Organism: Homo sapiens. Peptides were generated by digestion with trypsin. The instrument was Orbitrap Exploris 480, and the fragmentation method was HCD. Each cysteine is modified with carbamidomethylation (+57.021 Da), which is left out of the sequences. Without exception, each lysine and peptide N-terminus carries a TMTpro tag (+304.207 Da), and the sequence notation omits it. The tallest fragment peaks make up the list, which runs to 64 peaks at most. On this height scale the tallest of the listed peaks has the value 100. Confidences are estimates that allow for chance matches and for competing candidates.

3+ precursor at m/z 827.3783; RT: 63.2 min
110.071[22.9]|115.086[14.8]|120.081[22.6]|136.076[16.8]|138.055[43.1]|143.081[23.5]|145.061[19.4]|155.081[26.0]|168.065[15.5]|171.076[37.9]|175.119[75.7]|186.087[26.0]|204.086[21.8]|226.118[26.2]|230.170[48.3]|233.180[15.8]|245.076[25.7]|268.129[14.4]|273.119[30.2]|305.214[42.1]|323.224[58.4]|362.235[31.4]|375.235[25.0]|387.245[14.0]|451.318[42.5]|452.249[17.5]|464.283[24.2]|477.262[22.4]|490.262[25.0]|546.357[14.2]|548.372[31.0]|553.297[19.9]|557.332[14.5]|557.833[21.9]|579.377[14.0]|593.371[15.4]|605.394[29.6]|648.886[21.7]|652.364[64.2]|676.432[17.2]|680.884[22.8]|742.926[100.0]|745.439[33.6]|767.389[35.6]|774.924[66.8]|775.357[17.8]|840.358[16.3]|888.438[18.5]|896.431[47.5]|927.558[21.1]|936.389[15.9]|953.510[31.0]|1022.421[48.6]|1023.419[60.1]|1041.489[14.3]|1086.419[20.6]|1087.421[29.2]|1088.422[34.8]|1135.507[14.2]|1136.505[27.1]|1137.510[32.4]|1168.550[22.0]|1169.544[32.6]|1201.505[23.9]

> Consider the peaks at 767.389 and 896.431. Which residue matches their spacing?
It works out to 129.042, which fits glutamate (E) (residue mass 129.043).

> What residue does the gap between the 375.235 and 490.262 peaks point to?
The residue mass of aspartate (D) is 115.027, which matches the gap of 115.027.

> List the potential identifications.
{"M[Oxidation]TVDESGQLISCSM[Oxidation]DDTVR": "99%"}

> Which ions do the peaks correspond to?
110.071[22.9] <n/a>|115.086[14.8] <n/a>|120.081[22.6] <n/a>|136.076[16.8] <n/a>|138.055[43.1] <n/a>|143.081[23.5] <n/a>|145.061[19.4] <n/a>|155.081[26.0] <n/a>|168.065[15.5] <n/a>|171.076[37.9] <n/a>|175.119[75.7] <y1>|186.087[26.0] <n/a>|204.086[21.8] <n/a>|226.118[26.2] <n/a>|230.170[48.3] <n/a>|233.180[15.8] <n/a>|245.076[25.7] <n/a>|268.129[14.4] <n/a>|273.119[30.2] <n/a>|305.214[42.1] <cleaved tag>|323.224[58.4] <n/a>|362.235[31.4] <n/a>|375.235[25.0] <y3>|387.245[14.0] <n/a>|451.318[42.5] <n/a>|452.249[17.5] <b1>|464.283[24.2] <n/a>|477.262[22.4] <n/a>|490.262[25.0] <y4>|546.357[14.2] <n/a>|548.372[31.0] <n/a>|553.297[19.9] <b2>|557.332[14.5] <n/a>|557.833[21.9] <n/a>|579.377[14.0] <n/a>|593.371[15.4] <n/a>|605.394[29.6] <n/a>|648.886[21.7] <n/a>|652.364[64.2] <b3>|676.432[17.2] <n/a>|680.884[22.8] <n/a>|742.926[100.0] <n/a>|745.439[33.6] <n/a>|767.389[35.6] <b4>|774.924[66.8] <n/a>|775.357[17.8] <y7-CH4SO>|840.358[16.3] <n/a>|888.438[18.5] <n/a>|896.431[47.5] <b5>|927.558[21.1] <n/a>|936.389[15.9] <n/a>|953.510[31.0] <n/a>|1022.421[48.6] <y9-CH4SO>|1023.419[60.1] <y9-CH4SO 13C>|1041.489[14.3] <n/a>|1086.419[20.6] <y9>|1087.421[29.2] <n/a>|1088.422[34.8] <n/a>|1135.507[14.2] <y10-CH4SO>|1136.505[27.1] <n/a>|1137.510[32.4] <n/a>|1168.550[22.0] <b8>|1169.544[32.6] <n/a>|1201.505[23.9] <n/a>

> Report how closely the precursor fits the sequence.
-2.8 ppm, based on a calculated m/z of 827.3807.